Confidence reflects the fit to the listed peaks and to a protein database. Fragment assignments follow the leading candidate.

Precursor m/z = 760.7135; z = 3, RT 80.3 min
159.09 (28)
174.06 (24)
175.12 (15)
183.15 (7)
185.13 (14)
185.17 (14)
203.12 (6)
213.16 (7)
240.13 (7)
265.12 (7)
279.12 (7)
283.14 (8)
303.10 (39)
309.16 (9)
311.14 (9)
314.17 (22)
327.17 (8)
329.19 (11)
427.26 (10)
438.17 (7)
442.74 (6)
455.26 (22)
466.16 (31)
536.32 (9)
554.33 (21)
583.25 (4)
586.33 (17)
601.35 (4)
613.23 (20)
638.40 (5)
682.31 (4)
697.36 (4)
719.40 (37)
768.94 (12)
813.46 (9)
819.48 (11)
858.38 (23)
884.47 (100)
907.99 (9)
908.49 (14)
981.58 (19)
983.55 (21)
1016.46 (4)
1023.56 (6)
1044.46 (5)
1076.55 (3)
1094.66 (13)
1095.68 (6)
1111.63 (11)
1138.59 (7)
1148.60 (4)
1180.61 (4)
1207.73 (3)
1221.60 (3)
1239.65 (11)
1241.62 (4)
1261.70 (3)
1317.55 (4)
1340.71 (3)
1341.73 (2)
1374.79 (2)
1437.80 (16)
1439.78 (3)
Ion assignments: 175.12 = y1 +R, 884.47 = y7, 442.74 = y7²⁺, 983.55 = y8 +V, 1111.63 = y9 +K, 1437.80 = y12 +PTQ, 719.40 = y12²⁺, 768.94 = y13²⁺ +V, 907.99 = y15²⁺ +FM, 174.06 = b1 +(+42.01)-M, 303.10 = b2 +E, 466.16 = b3 +Y, 613.23 = b4 +F, 438.17 = a3, 279.12 = int(FM), 283.14 = int(YF-CO), 309.16 = int(PTQ-H2O), 311.14 = int(YF), 327.17 = int(PTQ), 455.26 = int(PTQK), 554.33 = int(PTQKV), 908.49 = y15²⁺ isotope
First choice: (+42.01)-MEYFMVPTQKVPSLQHFR
How sure: almost certain
PTMs: acetylation on the N-terminus
Elemental formula: C105H158N26O27S2
Monoisotopic mass: 2279.1231 Da
Precursor error: -1.9 ppm
Bonds covered: 10 of 17
Organism: Mus musculus
Stretches of unproven order: P7-Q9, P12-F17
Looks chimeric with: HGASFTEQWTDGFAFQNLVK/3 at m/z 761.70, with 819.48 = y7, 858.38 = b8, 1023.56 = y9, 1044.46 = b9, 1138.59 = y10, 1317.55 = b12

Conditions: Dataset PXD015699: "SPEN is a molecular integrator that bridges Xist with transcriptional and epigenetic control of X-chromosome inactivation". Organism of origin: Mus musculus. Sample conditions: material: nuclear extract; extract: GFP-trap immunoprecipitate. The proteins underwent trypsin digestion. Instrument: Q Exactive HF-X (fragmentation by HCD).